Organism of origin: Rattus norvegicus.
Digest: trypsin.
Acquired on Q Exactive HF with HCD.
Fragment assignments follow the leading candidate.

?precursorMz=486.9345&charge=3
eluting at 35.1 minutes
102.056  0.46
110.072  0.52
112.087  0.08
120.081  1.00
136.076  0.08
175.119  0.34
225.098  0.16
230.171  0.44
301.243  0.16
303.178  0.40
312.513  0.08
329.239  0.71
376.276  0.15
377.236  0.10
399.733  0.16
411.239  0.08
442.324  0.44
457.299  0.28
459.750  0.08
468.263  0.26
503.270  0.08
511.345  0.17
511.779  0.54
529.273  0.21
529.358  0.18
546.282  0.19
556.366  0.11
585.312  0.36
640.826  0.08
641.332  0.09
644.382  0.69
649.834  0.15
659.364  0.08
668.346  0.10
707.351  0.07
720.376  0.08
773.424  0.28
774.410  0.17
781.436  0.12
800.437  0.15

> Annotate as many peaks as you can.
immonium E = 102.056, immonium H = 110.072, immonium R-NH3 = 112.087, immonium F = 120.081, y1+ = 175.119, whole tag = 230.171, a1+ = 301.243, b1+ = 329.239, b2+ = 457.299, y4+ = 546.282, b3+ = 556.366, y5+ = 659.364, b5+ = 800.437

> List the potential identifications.
(tmt)-VQVEDLSHFR
Posterior probability: 99%